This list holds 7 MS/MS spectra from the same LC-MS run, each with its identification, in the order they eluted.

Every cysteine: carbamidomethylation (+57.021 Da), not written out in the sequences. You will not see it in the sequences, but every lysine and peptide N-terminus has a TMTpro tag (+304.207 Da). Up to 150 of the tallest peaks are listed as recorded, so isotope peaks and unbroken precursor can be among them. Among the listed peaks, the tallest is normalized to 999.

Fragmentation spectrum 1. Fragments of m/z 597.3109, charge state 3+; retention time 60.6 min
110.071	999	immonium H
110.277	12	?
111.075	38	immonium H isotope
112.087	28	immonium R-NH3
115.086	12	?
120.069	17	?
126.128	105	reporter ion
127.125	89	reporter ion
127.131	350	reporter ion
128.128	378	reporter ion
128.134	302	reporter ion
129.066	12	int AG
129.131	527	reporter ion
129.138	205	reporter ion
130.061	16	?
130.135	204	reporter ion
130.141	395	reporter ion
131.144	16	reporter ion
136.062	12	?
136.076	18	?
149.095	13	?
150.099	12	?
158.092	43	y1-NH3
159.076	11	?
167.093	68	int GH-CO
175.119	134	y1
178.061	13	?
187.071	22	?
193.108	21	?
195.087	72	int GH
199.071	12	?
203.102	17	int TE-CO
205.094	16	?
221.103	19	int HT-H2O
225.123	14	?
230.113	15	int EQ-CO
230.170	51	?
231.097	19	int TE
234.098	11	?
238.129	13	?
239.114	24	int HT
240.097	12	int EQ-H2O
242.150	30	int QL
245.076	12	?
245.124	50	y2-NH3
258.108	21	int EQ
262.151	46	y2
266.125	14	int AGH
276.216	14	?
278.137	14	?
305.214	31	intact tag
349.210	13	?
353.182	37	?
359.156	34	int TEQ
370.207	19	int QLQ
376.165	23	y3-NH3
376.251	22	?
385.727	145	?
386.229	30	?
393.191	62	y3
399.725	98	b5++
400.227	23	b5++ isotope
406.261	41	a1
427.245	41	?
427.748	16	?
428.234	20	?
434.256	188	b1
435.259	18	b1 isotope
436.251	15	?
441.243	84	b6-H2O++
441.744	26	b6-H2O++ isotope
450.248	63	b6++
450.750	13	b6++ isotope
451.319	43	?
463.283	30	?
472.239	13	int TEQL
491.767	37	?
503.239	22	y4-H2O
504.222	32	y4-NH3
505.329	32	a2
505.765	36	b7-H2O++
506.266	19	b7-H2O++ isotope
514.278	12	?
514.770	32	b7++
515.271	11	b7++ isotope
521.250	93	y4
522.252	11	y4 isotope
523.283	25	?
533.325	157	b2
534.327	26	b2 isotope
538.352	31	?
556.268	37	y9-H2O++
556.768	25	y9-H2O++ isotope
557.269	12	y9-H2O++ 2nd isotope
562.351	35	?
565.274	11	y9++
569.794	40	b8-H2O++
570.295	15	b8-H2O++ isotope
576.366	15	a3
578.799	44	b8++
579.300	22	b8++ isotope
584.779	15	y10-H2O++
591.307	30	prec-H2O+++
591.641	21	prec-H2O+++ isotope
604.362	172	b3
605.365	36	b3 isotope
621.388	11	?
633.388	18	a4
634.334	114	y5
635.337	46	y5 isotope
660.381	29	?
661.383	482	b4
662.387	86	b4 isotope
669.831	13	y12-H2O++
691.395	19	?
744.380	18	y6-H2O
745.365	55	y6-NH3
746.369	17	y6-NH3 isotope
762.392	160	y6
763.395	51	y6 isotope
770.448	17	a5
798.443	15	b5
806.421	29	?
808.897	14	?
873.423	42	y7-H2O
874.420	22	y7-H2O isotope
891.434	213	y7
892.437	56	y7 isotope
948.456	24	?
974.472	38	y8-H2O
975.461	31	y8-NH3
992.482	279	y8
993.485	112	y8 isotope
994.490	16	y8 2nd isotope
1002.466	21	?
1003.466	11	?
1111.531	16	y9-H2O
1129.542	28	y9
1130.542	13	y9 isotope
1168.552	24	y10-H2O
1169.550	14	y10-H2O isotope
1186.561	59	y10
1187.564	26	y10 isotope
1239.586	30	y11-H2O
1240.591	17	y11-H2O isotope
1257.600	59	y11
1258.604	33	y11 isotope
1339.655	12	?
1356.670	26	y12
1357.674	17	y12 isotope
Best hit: EVAGHTEQLQMSR (0.99)
Mass error: -0.3 ppm; Intensity explained: 89%; Backbone bonds with an ion: 12 of 12; Order taken from the database: none

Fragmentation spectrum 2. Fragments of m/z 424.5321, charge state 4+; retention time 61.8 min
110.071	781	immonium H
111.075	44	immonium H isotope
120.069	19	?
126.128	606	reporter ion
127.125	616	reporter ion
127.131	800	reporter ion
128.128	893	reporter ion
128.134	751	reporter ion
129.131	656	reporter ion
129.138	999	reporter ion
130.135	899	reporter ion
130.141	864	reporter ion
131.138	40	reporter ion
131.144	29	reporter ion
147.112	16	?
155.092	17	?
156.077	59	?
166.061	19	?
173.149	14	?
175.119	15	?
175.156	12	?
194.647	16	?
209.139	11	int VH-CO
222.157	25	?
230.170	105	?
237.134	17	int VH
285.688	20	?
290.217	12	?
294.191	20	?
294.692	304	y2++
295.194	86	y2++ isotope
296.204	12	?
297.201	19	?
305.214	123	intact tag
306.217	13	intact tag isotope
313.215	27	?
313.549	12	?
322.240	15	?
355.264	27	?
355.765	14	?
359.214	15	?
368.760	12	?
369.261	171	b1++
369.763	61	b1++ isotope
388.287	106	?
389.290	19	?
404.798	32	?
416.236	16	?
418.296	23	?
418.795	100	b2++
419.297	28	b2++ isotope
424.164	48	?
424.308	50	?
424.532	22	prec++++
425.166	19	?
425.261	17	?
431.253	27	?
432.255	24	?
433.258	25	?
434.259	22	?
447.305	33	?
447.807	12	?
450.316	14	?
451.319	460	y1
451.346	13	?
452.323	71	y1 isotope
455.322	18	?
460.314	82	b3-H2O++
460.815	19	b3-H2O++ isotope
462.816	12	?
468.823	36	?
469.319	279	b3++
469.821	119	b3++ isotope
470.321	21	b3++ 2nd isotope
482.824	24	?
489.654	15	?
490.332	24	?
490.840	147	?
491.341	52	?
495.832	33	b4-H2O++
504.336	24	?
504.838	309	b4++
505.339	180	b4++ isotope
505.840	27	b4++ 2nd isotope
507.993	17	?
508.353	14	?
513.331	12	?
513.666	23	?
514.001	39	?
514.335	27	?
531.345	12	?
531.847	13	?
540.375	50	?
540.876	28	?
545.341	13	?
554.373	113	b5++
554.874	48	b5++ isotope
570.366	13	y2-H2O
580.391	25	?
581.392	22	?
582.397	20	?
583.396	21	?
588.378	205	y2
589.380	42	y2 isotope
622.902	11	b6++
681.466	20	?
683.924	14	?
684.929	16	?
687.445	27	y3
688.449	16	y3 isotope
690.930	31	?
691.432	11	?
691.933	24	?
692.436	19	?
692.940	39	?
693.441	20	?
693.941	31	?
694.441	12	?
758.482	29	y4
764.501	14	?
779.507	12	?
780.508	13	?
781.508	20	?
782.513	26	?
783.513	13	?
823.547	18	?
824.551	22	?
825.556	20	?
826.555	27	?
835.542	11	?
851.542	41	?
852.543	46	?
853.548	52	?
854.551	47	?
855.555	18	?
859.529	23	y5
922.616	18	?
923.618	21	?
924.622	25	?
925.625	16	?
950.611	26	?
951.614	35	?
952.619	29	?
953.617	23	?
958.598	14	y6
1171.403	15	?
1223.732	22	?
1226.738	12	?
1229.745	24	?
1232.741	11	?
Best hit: KVTAVHK (0.99)
Mass error: -1.9 ppm; Intensity explained: 81%; Backbone bonds with an ion: 6 of 6; Order taken from the database: none

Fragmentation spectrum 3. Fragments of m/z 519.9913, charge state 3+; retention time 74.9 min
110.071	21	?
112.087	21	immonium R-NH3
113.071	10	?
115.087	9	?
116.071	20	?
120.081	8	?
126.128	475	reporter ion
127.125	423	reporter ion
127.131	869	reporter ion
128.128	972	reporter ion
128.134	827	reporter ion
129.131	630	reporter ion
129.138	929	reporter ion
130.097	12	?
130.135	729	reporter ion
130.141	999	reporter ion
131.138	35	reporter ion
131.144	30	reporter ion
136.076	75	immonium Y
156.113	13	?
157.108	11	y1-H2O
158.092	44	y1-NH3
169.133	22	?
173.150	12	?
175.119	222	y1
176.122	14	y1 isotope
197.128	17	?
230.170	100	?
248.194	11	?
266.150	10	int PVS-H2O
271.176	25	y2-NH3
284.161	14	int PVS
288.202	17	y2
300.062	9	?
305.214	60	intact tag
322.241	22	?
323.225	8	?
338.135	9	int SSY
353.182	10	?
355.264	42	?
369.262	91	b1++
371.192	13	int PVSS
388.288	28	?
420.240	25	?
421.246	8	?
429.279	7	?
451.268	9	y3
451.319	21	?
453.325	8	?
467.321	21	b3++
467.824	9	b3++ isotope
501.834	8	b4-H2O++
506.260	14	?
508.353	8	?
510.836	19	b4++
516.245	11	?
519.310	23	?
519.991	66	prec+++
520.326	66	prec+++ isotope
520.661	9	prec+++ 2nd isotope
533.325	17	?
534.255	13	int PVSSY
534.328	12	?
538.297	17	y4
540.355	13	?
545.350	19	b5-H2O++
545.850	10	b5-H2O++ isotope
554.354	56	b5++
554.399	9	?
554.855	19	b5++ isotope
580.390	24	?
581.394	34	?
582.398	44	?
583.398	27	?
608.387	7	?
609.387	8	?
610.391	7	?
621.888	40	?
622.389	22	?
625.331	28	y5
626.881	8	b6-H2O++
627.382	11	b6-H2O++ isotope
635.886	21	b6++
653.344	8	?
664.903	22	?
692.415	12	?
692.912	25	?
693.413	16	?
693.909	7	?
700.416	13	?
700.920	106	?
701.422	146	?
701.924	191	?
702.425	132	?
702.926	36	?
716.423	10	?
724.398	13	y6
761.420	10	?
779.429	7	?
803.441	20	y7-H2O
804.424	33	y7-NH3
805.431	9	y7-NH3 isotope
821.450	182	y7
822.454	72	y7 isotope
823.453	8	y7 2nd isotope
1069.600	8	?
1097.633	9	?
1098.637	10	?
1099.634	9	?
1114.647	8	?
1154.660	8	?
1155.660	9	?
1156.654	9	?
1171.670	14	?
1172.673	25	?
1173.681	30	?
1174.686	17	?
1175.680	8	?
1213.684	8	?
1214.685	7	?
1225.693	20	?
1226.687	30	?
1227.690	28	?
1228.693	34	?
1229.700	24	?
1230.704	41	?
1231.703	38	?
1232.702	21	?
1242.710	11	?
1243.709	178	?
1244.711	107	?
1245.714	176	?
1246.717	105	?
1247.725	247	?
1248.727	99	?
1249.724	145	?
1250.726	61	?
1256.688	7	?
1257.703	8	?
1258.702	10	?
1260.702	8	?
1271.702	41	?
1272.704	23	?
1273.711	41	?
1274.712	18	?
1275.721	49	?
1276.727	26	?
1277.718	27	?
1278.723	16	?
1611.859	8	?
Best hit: KPVSSYLR (0.99)
Mass error: -1.0 ppm; Intensity explained: 71%; Backbone bonds with an ion: 7 of 7; Order taken from the database: none

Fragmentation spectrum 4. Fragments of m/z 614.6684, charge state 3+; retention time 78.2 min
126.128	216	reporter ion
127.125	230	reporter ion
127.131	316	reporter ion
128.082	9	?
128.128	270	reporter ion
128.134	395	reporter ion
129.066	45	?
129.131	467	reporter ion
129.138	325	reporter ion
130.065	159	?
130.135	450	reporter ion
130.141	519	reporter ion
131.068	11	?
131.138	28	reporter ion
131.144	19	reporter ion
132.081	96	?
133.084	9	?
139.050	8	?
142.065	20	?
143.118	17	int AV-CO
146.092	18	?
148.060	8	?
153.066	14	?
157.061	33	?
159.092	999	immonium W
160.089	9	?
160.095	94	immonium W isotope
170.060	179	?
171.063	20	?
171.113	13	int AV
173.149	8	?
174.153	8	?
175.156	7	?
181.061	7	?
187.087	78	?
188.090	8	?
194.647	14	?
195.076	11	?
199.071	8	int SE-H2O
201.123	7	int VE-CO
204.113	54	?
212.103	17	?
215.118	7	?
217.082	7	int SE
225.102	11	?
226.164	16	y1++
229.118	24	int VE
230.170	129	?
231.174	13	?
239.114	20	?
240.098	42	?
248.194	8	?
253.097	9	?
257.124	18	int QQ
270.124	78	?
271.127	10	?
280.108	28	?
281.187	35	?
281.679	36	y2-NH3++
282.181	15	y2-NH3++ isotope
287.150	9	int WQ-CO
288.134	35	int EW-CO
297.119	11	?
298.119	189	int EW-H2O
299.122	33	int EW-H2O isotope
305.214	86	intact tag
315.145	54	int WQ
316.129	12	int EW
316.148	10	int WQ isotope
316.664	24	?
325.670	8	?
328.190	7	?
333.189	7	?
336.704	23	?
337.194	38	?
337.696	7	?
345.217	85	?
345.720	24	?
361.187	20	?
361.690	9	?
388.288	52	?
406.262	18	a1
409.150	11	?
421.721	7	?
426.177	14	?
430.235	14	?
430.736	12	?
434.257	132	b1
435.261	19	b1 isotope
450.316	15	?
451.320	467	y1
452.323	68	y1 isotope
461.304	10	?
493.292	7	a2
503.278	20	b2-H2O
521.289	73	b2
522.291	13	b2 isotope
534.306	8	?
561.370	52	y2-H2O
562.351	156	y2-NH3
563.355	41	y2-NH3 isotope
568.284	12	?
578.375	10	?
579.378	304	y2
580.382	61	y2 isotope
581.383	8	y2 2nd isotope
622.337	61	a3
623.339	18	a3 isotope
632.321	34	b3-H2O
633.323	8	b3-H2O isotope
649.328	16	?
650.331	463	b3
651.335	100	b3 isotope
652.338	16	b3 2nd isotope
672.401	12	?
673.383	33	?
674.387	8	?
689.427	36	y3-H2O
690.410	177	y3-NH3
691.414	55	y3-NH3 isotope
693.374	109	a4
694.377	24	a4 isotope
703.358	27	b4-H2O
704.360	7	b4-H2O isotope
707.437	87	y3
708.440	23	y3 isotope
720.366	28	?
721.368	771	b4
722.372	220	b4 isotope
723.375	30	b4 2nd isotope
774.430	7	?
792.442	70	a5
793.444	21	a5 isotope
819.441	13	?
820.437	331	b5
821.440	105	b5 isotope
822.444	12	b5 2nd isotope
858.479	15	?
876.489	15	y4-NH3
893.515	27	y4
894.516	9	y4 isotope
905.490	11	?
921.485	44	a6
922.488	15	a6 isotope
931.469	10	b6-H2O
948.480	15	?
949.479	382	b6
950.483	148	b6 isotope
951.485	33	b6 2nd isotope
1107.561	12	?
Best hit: ESEAVEWQQK (0.99)
Mass error: +0.9 ppm; Intensity explained: 84%; Backbone bonds with an ion: 9 of 9; Order taken from the database: none

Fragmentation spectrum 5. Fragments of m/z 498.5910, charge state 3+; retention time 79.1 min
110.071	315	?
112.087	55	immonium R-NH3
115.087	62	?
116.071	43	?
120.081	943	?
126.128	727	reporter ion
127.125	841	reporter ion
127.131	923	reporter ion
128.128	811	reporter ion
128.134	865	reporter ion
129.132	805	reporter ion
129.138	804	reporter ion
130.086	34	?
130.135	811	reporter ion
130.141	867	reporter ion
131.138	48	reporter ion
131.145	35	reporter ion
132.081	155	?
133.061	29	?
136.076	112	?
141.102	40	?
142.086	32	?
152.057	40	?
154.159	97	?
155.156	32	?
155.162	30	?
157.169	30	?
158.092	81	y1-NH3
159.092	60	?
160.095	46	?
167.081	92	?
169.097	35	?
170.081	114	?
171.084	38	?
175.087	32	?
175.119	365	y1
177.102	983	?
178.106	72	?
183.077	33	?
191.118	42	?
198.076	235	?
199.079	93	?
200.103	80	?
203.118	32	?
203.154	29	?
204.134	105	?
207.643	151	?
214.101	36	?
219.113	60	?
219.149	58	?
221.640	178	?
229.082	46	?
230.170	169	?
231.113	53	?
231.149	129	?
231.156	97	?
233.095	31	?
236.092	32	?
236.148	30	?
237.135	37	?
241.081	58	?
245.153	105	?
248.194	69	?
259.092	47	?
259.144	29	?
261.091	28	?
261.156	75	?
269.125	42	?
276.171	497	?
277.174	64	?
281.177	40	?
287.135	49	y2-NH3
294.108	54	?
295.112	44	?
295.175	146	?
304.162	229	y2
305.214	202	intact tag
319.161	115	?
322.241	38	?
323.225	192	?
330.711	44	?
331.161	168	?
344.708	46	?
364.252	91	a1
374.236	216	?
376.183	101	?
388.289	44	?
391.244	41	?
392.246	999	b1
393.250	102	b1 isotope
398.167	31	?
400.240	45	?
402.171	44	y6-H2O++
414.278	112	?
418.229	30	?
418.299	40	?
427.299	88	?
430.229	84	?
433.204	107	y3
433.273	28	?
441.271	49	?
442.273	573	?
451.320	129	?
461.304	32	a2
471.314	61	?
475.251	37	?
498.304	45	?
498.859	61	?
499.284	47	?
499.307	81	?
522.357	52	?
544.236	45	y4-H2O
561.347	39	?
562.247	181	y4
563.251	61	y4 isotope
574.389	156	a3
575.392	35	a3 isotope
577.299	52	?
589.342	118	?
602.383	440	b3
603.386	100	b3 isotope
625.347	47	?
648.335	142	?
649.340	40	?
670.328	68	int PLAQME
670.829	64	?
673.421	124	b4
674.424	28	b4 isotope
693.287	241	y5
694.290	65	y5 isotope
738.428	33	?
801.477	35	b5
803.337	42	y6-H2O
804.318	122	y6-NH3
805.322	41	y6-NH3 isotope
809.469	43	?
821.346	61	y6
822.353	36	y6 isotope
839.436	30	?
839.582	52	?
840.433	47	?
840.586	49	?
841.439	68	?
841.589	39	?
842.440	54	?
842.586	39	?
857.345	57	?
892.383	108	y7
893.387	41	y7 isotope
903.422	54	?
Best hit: SPLAQMEEER (0.99)
Mass error: -0.3 ppm; Intensity explained: 54%; Backbone bonds with an ion: 8 of 9; Order taken from the database: P2-L3

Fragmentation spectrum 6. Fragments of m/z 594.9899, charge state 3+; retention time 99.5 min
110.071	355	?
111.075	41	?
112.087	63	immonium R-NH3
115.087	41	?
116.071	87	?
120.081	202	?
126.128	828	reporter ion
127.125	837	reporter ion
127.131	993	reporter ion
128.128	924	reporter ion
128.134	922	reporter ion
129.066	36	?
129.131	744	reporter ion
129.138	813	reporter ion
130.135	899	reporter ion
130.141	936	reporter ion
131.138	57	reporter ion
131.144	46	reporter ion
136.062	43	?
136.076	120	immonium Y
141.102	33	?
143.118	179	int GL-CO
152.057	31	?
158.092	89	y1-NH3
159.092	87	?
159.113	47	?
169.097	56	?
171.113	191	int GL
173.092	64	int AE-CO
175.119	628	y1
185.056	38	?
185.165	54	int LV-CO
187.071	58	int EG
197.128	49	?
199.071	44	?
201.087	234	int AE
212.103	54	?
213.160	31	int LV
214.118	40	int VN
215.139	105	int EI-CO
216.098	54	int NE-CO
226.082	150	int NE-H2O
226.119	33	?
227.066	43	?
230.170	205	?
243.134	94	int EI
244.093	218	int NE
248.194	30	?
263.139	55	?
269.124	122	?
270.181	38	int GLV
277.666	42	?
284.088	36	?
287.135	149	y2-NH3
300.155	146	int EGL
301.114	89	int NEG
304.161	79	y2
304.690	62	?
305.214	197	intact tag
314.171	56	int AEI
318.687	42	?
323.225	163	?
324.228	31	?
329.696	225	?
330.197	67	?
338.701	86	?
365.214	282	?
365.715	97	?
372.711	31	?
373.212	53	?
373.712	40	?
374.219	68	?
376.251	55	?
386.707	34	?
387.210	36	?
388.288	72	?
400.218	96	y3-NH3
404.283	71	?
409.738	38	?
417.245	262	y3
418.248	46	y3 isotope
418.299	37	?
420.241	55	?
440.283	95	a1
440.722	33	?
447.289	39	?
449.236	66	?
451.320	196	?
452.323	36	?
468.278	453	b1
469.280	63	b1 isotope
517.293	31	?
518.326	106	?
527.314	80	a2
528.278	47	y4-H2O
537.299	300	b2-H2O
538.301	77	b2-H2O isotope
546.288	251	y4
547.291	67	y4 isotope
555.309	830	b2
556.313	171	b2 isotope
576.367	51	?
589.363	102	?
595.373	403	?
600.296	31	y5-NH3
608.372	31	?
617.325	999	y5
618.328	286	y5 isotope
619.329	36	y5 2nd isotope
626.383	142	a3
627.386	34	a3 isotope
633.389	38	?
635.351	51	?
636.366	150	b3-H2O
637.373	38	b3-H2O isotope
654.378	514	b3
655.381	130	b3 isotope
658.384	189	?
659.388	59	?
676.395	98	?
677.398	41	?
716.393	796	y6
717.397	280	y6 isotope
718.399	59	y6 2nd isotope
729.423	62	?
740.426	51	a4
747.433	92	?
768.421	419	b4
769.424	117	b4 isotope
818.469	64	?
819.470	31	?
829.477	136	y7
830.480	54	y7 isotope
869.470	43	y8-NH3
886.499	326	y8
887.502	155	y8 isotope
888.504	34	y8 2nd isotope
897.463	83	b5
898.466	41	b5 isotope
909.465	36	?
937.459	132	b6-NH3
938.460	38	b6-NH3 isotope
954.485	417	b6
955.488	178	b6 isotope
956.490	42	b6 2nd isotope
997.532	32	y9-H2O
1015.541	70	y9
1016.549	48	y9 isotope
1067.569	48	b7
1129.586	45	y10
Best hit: YSVNEGLVAEIER (0.99)
Mass error: -0.3 ppm; Intensity explained: 79%; Backbone bonds with an ion: 12 of 12; Order taken from the database: none

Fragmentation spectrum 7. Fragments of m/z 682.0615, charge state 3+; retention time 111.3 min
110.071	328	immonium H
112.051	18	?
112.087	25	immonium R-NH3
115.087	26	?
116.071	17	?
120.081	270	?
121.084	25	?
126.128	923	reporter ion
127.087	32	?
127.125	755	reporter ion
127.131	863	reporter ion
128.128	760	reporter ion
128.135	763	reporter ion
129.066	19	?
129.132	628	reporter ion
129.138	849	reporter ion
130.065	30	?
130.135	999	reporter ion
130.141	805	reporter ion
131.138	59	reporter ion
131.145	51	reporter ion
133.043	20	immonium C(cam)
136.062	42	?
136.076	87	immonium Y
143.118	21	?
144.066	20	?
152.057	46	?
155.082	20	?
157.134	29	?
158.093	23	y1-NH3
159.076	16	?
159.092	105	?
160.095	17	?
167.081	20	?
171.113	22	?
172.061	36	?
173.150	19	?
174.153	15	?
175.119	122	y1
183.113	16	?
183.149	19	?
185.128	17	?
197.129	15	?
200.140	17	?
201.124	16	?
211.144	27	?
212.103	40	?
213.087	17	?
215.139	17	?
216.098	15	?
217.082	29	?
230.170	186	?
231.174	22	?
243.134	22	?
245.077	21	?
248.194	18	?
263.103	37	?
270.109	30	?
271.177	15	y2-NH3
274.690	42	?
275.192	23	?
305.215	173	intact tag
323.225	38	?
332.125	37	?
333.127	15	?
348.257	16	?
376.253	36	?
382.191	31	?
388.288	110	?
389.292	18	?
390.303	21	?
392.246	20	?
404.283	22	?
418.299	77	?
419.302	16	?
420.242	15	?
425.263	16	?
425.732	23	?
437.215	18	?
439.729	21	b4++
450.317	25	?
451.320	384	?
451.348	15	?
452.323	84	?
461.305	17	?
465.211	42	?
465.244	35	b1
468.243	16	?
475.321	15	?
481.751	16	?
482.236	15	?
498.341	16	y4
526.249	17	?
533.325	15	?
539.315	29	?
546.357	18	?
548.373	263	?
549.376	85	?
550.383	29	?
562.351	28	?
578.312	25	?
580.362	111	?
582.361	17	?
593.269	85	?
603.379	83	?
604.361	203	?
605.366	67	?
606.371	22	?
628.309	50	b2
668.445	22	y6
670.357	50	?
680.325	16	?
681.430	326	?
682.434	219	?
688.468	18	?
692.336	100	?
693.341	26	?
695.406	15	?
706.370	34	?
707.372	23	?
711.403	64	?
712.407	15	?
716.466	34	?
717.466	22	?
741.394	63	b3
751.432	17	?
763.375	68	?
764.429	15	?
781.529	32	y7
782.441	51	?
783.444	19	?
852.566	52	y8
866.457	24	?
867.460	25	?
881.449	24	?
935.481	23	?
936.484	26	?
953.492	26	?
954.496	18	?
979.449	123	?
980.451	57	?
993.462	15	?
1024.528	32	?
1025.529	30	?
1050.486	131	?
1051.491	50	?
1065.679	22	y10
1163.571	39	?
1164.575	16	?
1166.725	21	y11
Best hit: CYLHTNVALVAPLLR (0.99)
Mass error: +0.1 ppm; Intensity explained: 61%; Backbone bonds with an ion: 10 of 14; Order taken from the database: N6-V7, V10-A11, P12-L14

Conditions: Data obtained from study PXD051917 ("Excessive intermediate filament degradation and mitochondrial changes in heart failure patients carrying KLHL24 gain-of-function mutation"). Source organism: Homo sapiens. Protein cleavage by trypsin. Acquisition details: instrument Orbitrap Exploris 480, fragmentation HCD.